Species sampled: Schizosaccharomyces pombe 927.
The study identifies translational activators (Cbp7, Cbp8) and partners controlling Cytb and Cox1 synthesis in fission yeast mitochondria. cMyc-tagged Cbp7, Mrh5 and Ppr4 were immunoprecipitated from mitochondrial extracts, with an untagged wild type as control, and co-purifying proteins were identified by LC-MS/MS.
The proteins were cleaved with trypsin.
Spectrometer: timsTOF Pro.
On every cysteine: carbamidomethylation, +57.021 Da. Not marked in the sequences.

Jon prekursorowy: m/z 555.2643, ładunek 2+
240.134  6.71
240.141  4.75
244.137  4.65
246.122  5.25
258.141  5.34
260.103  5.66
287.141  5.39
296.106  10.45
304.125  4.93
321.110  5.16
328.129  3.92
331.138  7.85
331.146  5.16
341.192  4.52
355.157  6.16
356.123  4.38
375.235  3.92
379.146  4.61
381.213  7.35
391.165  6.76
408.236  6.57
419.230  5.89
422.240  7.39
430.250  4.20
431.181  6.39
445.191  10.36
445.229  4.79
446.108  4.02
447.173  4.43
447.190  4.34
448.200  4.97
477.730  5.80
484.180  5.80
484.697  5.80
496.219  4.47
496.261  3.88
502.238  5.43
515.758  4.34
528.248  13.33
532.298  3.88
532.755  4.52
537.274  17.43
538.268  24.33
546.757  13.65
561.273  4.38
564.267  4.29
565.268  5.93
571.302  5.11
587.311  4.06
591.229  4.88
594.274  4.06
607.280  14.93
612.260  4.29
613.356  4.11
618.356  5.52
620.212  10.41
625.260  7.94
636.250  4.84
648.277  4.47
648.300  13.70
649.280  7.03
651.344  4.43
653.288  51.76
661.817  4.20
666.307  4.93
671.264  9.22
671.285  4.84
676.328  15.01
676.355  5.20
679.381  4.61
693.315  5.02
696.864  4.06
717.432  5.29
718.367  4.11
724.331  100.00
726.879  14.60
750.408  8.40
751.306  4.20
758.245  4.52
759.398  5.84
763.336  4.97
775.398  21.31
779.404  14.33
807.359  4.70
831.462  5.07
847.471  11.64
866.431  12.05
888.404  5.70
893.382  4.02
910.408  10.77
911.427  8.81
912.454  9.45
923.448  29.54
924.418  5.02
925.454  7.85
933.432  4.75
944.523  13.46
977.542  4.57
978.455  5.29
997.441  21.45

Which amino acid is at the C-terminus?
That is lysine (K).

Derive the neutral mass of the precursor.
1108.514 Da, from (m/z − 1.00728) × 2.

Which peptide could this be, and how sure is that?
WGSLEDFQK
Reliability: high, 99%

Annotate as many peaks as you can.
y3 = 422.240; y4 = 537.274; y5 = 666.307; y6 = 779.404; y7 = 866.431; y8 = 923.448; b3 = 331.138; y2-NH3 = 258.141; y5-H2O = 648.300; y5-NH3 = 649.280; precursor-NH3++ = 546.757
Probably co-isolated: LSWADSFER, charge 2, m/z 555.76; its peaks: y5 = 653.288; y6 = 724.331; y7 = 910.408; y8 = 997.441